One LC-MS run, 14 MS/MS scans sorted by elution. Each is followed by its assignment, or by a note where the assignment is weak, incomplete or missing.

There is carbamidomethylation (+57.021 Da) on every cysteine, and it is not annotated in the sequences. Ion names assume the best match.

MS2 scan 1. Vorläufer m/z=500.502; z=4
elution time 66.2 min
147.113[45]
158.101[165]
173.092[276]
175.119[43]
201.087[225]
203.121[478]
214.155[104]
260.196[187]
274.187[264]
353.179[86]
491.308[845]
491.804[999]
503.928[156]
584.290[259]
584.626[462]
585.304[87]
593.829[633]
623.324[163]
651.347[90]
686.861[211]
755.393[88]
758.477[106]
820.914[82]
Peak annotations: 593.829 [y9++] | 203.121 [a2] | 274.187 [y2] | 686.861 [y11++] | 623.324 [y15+++] | 503.928 [y12+++] | 651.347 [y10++] | 755.393 [y12++] | 820.914 [y13++] | 175.119 [y1]
Putative peptide: MVQMHAN[+0.9840]QREEIKEVR [0.95]
Mods: deamidation on N7 | Intensity explained: 36% | Stretches of unproven order: V2-Q3, Q8-E14

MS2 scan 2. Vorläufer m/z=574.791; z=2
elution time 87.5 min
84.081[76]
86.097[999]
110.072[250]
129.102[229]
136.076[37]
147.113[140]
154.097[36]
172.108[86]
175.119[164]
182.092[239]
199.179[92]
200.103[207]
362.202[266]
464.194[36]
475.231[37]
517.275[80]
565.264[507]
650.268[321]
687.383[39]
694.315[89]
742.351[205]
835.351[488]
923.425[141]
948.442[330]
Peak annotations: 86.097 [L/I immonium] | 650.268 [y4] | 182.092 [b2-H2O] | 200.103 [b2] | 175.119 [y1] | 172.108 [a2] | 84.081 [K-NH3 immonium] | 464.194 [y3]
Putative peptide: QAIGKWCER picked at isotope +1 [0.98]
Mods: only the fixed ones | Intensity explained: 42% | Stretches of unproven order: Q1-A2, I3-K5, C7-E8

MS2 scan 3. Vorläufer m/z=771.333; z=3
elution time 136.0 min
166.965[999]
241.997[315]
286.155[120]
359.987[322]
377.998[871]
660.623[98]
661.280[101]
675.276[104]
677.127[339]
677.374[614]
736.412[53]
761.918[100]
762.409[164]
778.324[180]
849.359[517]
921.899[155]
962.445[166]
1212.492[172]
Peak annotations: 849.359 [y6] | 778.324 [y5] | 1212.492 [b11] | 962.445 [y7] | 921.899 [y15++] | 286.155 [y2-NH3] | 675.276 [b12++] | 660.623 [y16+++]
Putative peptide: AMEHAAEEEVDHLAWCEQR picked at isotope +1 [0.90]
Mods: only the fixed ones | Intensity explained: 28% | Stretches of unproven order: A1-E3, A5-D11, W15-R19

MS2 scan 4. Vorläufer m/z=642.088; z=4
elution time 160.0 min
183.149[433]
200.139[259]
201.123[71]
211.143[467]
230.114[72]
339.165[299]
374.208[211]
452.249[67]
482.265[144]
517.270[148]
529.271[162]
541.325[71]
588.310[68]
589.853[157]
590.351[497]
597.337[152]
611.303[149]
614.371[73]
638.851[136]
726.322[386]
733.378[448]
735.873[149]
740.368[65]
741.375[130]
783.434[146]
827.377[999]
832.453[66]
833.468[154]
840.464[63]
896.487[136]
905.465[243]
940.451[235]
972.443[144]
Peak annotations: 827.377 [y7] | 726.322 [y6] | 940.451 [y8] | 374.208 [PLY internal] | 611.303 [y5] | 482.265 [y4] | 230.114 [b3]
Putative peptide: SAAPLYPVRPEVAATTLTDEATYK picked at isotope +1 [0.90]
Mods: none | Intensity explained: 31% | Stretches of unproven order: S1-A3, P4-T16, A21-K24

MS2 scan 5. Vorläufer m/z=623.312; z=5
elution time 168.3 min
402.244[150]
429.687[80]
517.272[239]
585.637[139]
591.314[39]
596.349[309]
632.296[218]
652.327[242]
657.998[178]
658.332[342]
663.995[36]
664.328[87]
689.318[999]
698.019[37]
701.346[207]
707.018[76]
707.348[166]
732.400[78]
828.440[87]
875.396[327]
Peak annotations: 689.318 [y6] | 875.396 [y7] | 517.272 [y4] | 632.296 [y5] | 402.244 [y3] | 664.328 [b18+++ isotope] | 429.687 [y7-NH3++] | 591.314 [b16+++] | 663.995 [b18+++]
Putative peptide: QGVLKNPHSFINTTPHMSFVWGDDNIR picked at isotope +2 [0.85]
Mods: none | Intensity explained: 54% | Stretches of unproven order: Q1-H16, M17-S18, F19-V20, N25-R27

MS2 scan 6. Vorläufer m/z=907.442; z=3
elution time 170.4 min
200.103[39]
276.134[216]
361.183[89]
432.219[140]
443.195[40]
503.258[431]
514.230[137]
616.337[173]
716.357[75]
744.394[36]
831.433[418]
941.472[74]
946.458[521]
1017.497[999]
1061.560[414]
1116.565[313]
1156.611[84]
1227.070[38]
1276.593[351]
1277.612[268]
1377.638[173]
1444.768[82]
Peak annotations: 1017.497 [y10] | 946.458 [y9] | 503.258 [y5] | 831.433 [y8] | 1276.593 [y12] | 1116.565 [y11] | 1277.612 [y23-H2O++] | 276.134 [b2] | 1377.638 [y13] | 616.337 [y6] | 432.219 [y4] | 361.183 [y3] | 200.103 [AAG internal] | 744.394 [y7]
Putative peptide: FQKPILGNEEWTCVADSQIAAGER picked at isotope +1 [0.98]
Mods: only the fixed ones | Intensity explained: 82% | Stretches of unproven order: F1-Q2, K3-W11, G22-R24

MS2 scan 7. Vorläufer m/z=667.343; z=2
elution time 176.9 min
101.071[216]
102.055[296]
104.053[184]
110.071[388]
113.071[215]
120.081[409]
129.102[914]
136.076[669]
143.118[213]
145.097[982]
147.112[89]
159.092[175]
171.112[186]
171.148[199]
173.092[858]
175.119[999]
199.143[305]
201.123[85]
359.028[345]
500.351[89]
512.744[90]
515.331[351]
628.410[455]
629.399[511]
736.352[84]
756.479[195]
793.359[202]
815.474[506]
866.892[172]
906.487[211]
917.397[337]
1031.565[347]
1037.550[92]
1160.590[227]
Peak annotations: 175.119 [y1] | 145.097 [a2] | 173.092 [b2] | 629.399 [y5] | 815.474 [y6] | 1031.565 [y8] | 102.055 [E immonium] | 1160.590 [y9] | 159.092 [W immonium] | 500.351 [y4]
Putative peptide: TAEDTWELVIR picked at isotope +1 [0.99]
Mods: none | Intensity explained: 43% | Stretches of unproven order: T1-A2, D4-T5, L8-I10

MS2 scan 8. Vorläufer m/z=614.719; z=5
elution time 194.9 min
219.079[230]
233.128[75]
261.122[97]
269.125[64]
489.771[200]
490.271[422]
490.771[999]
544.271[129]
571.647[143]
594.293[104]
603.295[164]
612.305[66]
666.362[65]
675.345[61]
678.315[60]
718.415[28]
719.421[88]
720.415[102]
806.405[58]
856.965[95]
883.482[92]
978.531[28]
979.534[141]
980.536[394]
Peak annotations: 603.295 [b12-H2O++] | 571.647 [y16+++] | 544.271 [b5] | 856.965 [y16++] | 612.305 [b12++] | 666.362 [y12++] | 678.315 [y6] | 806.405 [y7]
Putative peptide: KQATDPGHVSTTMPGNIVDVLVKEGDMVK picked at isotope +3 [0.30]; alternatively KQASEPGHISTSMPGNIVDVLVKEGDMVK picked at isotope +3 [0.30]
Another sequence also explains some of the peaks.

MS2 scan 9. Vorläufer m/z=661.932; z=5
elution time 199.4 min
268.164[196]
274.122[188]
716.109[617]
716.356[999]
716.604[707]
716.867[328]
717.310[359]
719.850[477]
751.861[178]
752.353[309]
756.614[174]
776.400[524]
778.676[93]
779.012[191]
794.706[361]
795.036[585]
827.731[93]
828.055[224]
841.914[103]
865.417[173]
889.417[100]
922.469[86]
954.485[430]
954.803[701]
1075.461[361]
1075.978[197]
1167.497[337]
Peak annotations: 716.356 [y11++] | 795.036 [y20+++ isotope] | 954.485 [y25+++] | 794.706 [y20+++] | 752.353 [y6] | 268.164 [PGL internal] | 865.417 [y22+++] | 889.417 [y7] | 827.731 [y21+++]
Putative peptide: AVLCPGLLVSFEDKASGEKVEWHYEDGLR picked at isotope +1 [0.85]
Mods: only the fixed ones | Intensity explained: 36% | Stretches of unproven order: A1-C4, P5-L7, S10-E18, K19-W22, Y24-R29

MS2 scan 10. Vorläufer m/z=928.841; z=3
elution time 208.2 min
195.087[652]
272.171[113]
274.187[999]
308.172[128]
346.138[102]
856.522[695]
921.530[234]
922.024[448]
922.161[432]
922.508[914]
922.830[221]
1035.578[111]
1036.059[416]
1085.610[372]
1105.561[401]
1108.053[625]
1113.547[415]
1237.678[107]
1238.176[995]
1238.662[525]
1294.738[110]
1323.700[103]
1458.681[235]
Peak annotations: 1238.176 [y24++ isotope] | 856.522 [y8] | 195.087 [b2] | 1238.662 [b25-H2O++] | 922.024 [y18++ isotope] | 922.161 [precursor-NH3+++] | 921.530 [y18++] | 308.172 [b3] | 1035.578 [y20++] | 1237.678 [y24++]
Putative peptide: HGIGTFVLDAPATGGFRIDPATVVTLR picked at isotope +3 [0.60]

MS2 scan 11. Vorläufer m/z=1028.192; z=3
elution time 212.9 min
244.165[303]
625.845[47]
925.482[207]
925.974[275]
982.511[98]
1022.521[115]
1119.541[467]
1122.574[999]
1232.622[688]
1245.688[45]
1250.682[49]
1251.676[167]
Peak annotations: 1122.574 [y10] | 1232.622 [b10] | 1119.541 [b9] | 925.482 [y17++] | 1251.676 [y11 isotope] | 1250.682 [y11] | 625.845 [y11++]
Putative peptide: NRTYELLNDIPGVSCVKPMGALYAFPR picked at isotope +1 [0.60]

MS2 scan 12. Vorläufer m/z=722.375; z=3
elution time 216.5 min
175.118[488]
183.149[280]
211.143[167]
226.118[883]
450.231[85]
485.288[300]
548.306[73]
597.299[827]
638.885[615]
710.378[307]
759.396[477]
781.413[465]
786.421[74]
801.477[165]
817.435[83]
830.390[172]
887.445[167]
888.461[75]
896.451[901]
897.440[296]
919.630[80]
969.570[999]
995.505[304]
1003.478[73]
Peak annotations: 896.451 [y8] | 597.299 [y5] | 175.118 [y1] | 781.413 [y7] | 710.378 [y6] | 995.505 [y9] | 183.149 [PI-CO internal] | 211.143 [PI internal] | 450.231 [y4]
Putative peptide: DNPIKGLTMAQVDAIFSSTR picked at isotope +1 [0.90]
Mods: none | Intensity explained: 46% | Stretches of unproven order: D1-Q11, S17-T19

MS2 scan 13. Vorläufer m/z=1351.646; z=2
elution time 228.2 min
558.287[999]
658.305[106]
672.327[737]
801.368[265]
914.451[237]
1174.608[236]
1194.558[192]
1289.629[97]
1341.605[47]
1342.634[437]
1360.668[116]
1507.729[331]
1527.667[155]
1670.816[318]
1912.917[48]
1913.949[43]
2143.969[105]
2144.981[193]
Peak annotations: 558.287 [y5] | 672.327 [y6] | 1342.634 [precursor-NH3++] | 1507.729 [y13] | 1670.816 [y14] | 801.368 [y7] | 914.451 [y8] | 1174.608 [y10] | 2144.981 [b18 isotope] | 1194.558 [b10] | 1527.667 [b13] | 1360.668 [y12] | 658.305 [b6] | 2143.969 [b18] | 1289.629 [y11] | 1912.917 [y16] | 1341.605 [b11]
Putative peptide: TAVEQEMNKYFADFLLENPNEAK picked at isotope +1 [0.98]
Mods: none | Intensity explained: 99% | Stretches of unproven order: T1-E6, N8-K9, F14-L15, P19-K23

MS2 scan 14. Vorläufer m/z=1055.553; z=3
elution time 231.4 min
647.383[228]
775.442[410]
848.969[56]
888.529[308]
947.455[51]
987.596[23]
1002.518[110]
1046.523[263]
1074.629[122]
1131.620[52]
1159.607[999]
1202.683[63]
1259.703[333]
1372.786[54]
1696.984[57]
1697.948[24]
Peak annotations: 1159.607 [b10] | 775.442 [y7] | 1259.703 [y13] | 888.529 [y8] | 1046.523 [b9] | 647.383 [y5] | 1074.629 [y10] | 1002.518 [y20++] | 1202.683 [y12] | 1372.786 [y14] | 947.455 [b8] | 987.596 [y9]
Putative peptide: LAQRYDAEVIPGVCSMLGGASVLGAPLVYR picked at isotope +2 [0.75]; alternatively LAERYDAQVIPGVCSMLGGASVLGAPLVYR picked at isotope +2 [0.10]
Another sequence also explains some of the peaks.

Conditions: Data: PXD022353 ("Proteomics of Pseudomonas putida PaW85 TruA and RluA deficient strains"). The biological source of the sample is Pseudomonas putida KT2440. enzyme=trypsin. Acquired on LTQ Orbitrap XL.